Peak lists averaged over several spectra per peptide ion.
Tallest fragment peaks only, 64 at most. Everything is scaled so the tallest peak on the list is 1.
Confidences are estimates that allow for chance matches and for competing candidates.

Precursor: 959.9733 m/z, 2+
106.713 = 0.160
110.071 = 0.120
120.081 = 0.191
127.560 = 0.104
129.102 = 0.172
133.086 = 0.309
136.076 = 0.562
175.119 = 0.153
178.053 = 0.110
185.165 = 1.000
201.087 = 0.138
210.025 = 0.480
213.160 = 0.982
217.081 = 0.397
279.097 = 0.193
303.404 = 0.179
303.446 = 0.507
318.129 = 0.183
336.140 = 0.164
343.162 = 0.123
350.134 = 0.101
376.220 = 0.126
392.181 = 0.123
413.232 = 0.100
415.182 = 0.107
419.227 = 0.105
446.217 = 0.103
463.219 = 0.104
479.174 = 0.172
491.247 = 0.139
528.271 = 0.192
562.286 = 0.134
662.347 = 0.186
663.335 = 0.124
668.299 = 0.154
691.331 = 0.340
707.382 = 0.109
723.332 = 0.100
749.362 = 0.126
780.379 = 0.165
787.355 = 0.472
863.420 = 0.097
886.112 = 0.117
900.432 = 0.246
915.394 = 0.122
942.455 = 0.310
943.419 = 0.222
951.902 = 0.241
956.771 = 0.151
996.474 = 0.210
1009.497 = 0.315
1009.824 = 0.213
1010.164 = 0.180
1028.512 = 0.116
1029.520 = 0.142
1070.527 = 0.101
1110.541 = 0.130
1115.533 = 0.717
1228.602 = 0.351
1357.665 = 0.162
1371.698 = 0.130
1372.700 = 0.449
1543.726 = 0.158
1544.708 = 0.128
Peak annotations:
336.140 y3 +TDT
787.355 y7
900.432 y8 +I
1028.512 y9 +Q
1115.533 y10 +S
1228.602 y11 +I
1357.665 y12 +E
1543.726 y14 +DA
213.160 b2 +VL
376.220 b3 +Y
491.247 b4 +D
562.286 b5 +A
691.331 b6 +E
217.081 y2-18
318.129 y3-18
185.165 a2
663.335 a6
201.087 internal-AE
279.097 internal-YD
350.134 internal-YDA
392.181 internal-LYD
463.219 internal-LYDA
479.174 internal-YDAE
110.071 imm(H)
136.076 imm(Y)
1029.520 y9+i
1544.708 y14+i
Putative peptide: VLYDAEISQIHQSVTDT [0.99]
Molecular formula: C83H131N21O31 | Theoretical neutral mass: 1917.9320 Da | Explained intensity: 52% | Bonds covered: 10 of 16

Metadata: Species of origin: Escherichia coli. Frag. method: HCD.